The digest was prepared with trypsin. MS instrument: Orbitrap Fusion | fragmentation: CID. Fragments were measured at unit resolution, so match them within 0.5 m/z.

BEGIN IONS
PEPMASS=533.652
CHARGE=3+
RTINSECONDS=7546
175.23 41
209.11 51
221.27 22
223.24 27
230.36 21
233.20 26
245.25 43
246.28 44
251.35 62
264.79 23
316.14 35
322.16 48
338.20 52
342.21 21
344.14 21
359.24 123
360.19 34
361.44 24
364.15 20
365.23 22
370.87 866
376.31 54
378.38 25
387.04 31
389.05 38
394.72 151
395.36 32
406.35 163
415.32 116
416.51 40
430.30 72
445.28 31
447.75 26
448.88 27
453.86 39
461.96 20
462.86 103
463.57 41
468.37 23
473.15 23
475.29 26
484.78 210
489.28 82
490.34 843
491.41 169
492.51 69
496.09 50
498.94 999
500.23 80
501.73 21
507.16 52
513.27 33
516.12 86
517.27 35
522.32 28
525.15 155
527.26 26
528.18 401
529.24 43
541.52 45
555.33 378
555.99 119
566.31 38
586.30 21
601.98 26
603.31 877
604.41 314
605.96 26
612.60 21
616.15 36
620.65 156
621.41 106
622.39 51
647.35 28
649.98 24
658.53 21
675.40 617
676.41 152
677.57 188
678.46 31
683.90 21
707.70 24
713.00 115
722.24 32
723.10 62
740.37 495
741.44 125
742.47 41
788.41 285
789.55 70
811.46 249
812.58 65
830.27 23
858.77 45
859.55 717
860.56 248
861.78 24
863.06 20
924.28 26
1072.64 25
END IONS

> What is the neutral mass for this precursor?
Computed: 1597.934 Da. Method: (m/z − 1.00728) × 3.

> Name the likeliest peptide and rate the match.
[+229.1629]-NALFLAHLMLAR
Assignment confidence: near certain, 99%

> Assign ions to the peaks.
{"498.94": "b7^2", "603.31": "y5", "370.87": "y6^2", "490.34": "y4", "859.55": "b6", "675.40": "b4", "740.37": "y6", "555.33": "b8^2", "604.41": "y5 13C", "788.41": "b5", "811.46": "y7", "860.56": "b6 13C", "677.57": "b10^2", "491.41": "y4 13C", "406.35": "y7^2", "620.65": "b9^2", "676.41": "b4 13C", "394.72": "b5^2", "741.44": "y6 13C", "359.24": "y3", "415.32": "b2", "713.00": "b11^2", "462.86": "y8^2", "500.23": "a3", "789.55": "b5 13C", "812.58": "y7 13C", "175.23": "y1", "416.51": "b2 13C", "360.19": "y3 13C", "344.14": "b1"}